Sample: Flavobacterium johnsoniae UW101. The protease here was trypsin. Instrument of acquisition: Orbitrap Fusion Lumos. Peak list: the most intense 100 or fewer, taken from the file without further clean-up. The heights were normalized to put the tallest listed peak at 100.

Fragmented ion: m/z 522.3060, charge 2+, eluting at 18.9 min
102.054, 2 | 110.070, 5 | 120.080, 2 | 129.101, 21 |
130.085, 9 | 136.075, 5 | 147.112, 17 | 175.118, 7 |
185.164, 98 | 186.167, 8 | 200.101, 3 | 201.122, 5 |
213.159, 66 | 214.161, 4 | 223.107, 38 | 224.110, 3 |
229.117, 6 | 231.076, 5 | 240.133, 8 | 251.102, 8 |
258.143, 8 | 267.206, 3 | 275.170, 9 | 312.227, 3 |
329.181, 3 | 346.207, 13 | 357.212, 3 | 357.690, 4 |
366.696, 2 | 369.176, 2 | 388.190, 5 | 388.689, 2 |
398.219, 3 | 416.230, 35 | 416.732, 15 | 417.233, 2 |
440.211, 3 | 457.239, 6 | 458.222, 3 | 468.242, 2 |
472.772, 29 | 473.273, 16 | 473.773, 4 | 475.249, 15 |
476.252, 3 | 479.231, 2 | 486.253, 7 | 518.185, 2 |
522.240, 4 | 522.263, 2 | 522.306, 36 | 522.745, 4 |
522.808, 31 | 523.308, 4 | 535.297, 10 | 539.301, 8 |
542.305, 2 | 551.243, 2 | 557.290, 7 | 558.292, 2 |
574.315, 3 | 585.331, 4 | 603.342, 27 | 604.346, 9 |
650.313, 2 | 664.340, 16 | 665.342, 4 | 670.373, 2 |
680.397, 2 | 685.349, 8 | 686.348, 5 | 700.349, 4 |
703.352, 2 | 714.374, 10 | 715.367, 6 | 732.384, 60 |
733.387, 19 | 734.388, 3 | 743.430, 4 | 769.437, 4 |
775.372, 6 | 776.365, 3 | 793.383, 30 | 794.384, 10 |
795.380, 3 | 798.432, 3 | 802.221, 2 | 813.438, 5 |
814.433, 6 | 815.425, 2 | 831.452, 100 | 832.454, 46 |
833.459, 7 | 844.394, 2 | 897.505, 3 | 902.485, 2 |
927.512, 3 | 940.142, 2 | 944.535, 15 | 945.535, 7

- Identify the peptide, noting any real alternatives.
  {"VLVEKEAQK": 0.99}

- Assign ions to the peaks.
  y1 147.112 | y2 275.170 | y3 346.207 | y4 475.249 | y5 603.342 | y6 732.384 | y6++ 366.696 | y7 831.452 | y7++ 416.230 | y8 944.535 | y8++ 472.772 | b2 213.159 | b3 312.227 | b7 769.437 | b8 897.505 | y1-H2O 129.101 | y1-NH3 130.085 | y2-NH3 258.143 | y3-NH3 329.181 | y4-H2O 457.239 | y4-NH3 458.222 | y5-H2O 585.331 | y6-H2O 714.374 | y6-H2O++ 357.690 | y7-H2O 813.438 | y7-NH3 814.433 | y8-NH3 927.512 | b6-H2O 680.397 | a2 185.164 | parent++ 522.306 | internal AQ 200.101 | internal VE-CO 201.122 | internal VE 229.117 | internal VEK 357.212 | internal VEKE 486.253 | imm E 102.054 | a2 13C 186.167 | b2 13C 214.161 | y7++ 13C 416.732 | y7++ 13C2 417.233 | y8++ 13C 473.273 | y8++ 13C2 473.773 | y4 13C 476.252 | parent++ 13C 522.808 | parent++ 13C2 523.308 | y5 13C 604.346 | y6 13C 733.387 | y6 13C2 734.388 | y7 13C 832.454 | y7 13C2 833.459 | y8 13C 945.535

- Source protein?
  FeS assembly protein SufD (Fjoh_1180, A5FKQ4), residues 329 to 337.

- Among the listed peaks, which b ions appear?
  b2, b3, b7 and b8.